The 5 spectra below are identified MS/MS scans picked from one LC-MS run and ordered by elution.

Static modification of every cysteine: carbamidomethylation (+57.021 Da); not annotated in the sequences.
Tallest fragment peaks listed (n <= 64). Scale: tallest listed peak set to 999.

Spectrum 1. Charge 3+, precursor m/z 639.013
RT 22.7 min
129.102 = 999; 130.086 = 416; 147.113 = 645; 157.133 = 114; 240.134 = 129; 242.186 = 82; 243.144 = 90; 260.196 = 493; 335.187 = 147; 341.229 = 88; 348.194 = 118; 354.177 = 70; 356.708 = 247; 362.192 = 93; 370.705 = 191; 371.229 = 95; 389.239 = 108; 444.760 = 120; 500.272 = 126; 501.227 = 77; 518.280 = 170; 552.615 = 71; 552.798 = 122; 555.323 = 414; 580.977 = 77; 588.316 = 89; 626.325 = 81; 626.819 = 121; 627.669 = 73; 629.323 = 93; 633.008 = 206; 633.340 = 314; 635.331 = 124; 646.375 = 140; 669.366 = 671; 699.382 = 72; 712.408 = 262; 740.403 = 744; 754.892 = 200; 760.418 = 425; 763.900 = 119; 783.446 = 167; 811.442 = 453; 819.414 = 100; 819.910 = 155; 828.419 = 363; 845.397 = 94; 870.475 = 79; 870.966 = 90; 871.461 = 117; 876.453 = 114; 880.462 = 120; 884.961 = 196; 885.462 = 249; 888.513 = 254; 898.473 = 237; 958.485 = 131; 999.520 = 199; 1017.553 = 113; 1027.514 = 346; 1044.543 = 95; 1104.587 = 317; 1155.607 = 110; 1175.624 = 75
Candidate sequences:
1) ALRVDNAASEKNKEELK [0.99]
Cleavages seen: 13 of 16 | Measured neutral mass: 1914.017 Da
Explained peaks: y1-H2O 129.102; y1-NH3 130.086; y1 147.113; a2 157.133; y2-H2O 242.186; KN internal 243.144; y2 260.196; b6++ 335.187; b3 341.229; b7-NH3++ 362.192; b7++ 370.705; y3-H2O 371.229; y3 389.239; y7++ 444.760; y4-H2O 500.272; NKEE internal 501.227; y4 518.280; y9++ 552.798; b5 555.323; y10++ 588.316; b12-H2O++ 626.325; b12-NH3++ 626.819; precursor-H2O+++ 633.008; precursor-NH3+++ 633.340; b12++ 635.331; y5 646.375; b6 669.366; b13++ 699.382; a7 712.408; b7 740.403; b14-H2O++ 754.892; y6 760.418; b14++ 763.900; a8 783.446; b8 811.442; b15-H2O++ 819.414; b15-NH3++ 819.910; b15++ 828.419; a9 870.475; b16-NH3++ 876.453; b9-H2O 880.462; b16++ 884.961; b16++ 13C 885.462; y7 888.513; b9 898.473; a10 999.520; y8 1017.553; b10 1027.514; y9 1104.587; b11 1155.607; y10 1175.624

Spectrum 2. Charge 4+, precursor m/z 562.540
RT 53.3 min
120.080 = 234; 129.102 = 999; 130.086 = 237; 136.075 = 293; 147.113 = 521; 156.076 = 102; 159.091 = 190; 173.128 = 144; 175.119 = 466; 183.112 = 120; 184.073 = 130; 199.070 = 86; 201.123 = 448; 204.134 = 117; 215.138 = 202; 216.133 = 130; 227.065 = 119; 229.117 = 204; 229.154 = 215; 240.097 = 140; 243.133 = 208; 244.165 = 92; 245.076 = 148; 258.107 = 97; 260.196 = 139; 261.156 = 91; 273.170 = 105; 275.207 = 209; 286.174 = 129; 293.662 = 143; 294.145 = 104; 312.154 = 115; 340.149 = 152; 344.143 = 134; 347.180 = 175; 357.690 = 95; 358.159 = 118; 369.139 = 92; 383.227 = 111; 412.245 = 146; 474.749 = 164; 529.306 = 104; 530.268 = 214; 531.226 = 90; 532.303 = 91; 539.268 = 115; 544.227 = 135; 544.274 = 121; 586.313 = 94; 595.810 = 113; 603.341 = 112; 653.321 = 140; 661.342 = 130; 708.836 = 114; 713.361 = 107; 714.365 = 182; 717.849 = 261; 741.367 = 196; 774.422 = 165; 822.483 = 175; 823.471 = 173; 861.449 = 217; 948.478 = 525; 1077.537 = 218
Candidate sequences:
1) SKLEQQVEDLESSLEQEKK [0.99]
Cleavages seen: 14 of 18 | From protein: Myosin-3 (MYH3, P11055) | Organism: Homo sapiens | Measured neutral mass: 2246.131 Da
Explained peaks: y1-H2O 129.102; y1-NH3 130.086; y1 147.113; b2 216.133; y2 275.207; b5++ 293.662; EDL-H2O internal 340.149; VED internal 344.143; b6++ 357.690; EDL internal 358.159; y8++ 474.749; y9-H2O++ 530.268; y4 532.303; y9++ 539.268; b5 586.313; y10++ 595.810; y11++ 653.321; y5 661.342; y12-H2O++ 708.836; b6 714.365; y12++ 717.849; y6 774.422; y7 861.449; y8 948.478; y9 1077.537

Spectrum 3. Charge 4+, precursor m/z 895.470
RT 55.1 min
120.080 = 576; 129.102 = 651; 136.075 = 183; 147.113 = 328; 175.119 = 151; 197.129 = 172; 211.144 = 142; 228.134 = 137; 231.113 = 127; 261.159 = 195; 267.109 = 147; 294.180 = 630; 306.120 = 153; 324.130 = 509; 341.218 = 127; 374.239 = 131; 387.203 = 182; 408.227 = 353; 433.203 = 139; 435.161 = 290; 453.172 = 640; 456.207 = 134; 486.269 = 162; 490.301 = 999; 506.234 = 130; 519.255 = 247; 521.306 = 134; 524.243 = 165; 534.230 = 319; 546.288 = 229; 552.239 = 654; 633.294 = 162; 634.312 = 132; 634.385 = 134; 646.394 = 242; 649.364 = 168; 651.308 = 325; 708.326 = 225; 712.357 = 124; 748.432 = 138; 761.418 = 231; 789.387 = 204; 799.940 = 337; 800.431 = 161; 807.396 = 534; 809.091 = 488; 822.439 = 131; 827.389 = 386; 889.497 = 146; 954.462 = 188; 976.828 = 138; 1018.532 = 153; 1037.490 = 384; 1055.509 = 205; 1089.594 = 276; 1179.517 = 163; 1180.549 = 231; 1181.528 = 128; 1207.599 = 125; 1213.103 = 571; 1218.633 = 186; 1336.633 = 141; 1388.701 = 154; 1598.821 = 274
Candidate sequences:
1) EGHEVVGVFTVPDKDGKADPLGLEAEKDGVPVFK [0.99]
Cleavages seen: 18 of 33 | From protein: Cytosolic 10-formyltetrahydrofolate dehydrogenase (ALDH1L1, O75891) | Organism: Homo sapiens | Measured neutral mass: 3577.851 Da
Explained peaks: F immonium 120.080; y1-H2O 129.102; y1 147.113; y3++ 197.129; PL internal 211.144; HE internal 267.109; y2 294.180; b3-H2O 306.120; b3 324.130; b4-H2O 435.161; b4 453.172; PDKD internal 456.207; y4 490.301; b10-H2O++ 519.255; a5 524.243; b5-H2O 534.230; b5 552.239; b6-H2O 633.294; y6 646.394; b6 651.308; b7 708.326; y7 761.418; b8-H2O 789.387; y15++ 799.940; b8 807.396; y23+++ 809.091; b9 954.462; b10 1055.509; y10 1089.594; y11 1218.633

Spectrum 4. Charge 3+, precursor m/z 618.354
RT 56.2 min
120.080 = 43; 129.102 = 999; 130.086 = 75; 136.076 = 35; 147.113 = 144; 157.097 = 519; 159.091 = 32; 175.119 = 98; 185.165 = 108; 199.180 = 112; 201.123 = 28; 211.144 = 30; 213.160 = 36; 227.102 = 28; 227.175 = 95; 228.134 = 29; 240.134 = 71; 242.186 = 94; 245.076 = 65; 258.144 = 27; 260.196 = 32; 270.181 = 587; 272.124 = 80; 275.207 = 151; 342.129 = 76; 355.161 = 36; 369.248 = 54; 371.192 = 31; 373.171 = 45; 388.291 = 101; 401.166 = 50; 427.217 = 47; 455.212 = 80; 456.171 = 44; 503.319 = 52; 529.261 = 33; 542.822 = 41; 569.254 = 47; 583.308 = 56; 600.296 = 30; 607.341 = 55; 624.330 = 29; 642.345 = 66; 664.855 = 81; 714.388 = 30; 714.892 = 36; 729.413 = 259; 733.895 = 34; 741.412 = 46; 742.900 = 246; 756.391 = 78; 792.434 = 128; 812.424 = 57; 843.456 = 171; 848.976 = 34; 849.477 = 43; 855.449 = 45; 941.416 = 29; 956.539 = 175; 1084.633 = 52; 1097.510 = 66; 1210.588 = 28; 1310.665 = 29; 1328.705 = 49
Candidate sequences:
1) [Carbamyl]-LLVGVDEKLNPEDIKK [0.99]
Cleavages seen: 14 of 15 | From protein: ATP-citrate synthase (ACLY, P53396) | Organism: Homo sapiens | Measured neutral mass: 1852.040 Da
Explained peaks: a1 129.102; y1-NH3 130.086; y1 147.113; b1 157.097; LV-CO internal 185.165; LV internal 213.160; PE internal 227.102; LN internal 228.134; EK-H2O internal 240.134; a2 242.186; DE internal 245.076; EK internal 258.144; b2 270.181; GVD internal 272.124; y2 275.207; PED internal 342.129; DEK-H2O internal 355.161; b3 369.248; VGVD internal 371.192; DEK internal 373.171; y3 388.291; GVDE internal 401.166; PEDI internal 455.212; NPED internal 456.171; y4 503.319; y9++ 542.822; PEDIK internal 583.308; y10++ 607.341; y11++ 664.855; y12++ 714.388; y12++ 13C 714.892; y6 729.413; y13-H2O++ 733.895; y13++ 742.900; y14++ 792.434; y7 843.456; y15++ 848.976; y15++ 13C 849.477; y8 956.539; y9 1084.633; y11 1328.705

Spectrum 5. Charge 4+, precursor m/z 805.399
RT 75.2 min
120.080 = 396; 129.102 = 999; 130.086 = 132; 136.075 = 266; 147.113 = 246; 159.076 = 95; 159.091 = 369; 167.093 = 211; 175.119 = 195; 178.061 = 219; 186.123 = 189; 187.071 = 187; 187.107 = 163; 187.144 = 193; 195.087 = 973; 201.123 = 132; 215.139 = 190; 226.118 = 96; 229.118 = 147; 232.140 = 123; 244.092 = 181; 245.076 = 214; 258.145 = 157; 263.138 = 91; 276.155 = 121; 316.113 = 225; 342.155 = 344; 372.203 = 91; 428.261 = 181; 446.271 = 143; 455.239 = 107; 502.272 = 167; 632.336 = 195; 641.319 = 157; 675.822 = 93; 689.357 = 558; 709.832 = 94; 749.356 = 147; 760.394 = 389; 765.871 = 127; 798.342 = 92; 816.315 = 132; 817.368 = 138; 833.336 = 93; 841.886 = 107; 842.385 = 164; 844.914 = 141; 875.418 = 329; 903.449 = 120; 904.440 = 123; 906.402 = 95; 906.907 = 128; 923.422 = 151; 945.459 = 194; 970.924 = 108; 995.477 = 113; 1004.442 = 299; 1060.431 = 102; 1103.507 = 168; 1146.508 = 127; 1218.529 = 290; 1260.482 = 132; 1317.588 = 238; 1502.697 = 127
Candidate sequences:
1) GHFTEEDKATITSLWGKVN[Deamidated]VEDAGGETLGR [0.85]
Cleavages seen: 11 of 29 | Measured neutral mass: 3217.567 Da
Explained peaks: F immonium 120.080; W immonium 159.091; a2 167.093; y1 175.119; b2 195.087; y2 232.140; DAG internal 244.092; EDA internal 316.113; b3 342.155; WGK internal 372.203; y4-H2O 428.261; y4 446.271; y6 632.336; y7 689.357; y8 760.394; b14++ 765.871; b7 816.315; y16++ 844.914; y9 875.418

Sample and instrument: Derived from Homo sapiens. enzyme=trypsin. Ions fragmented via HCD.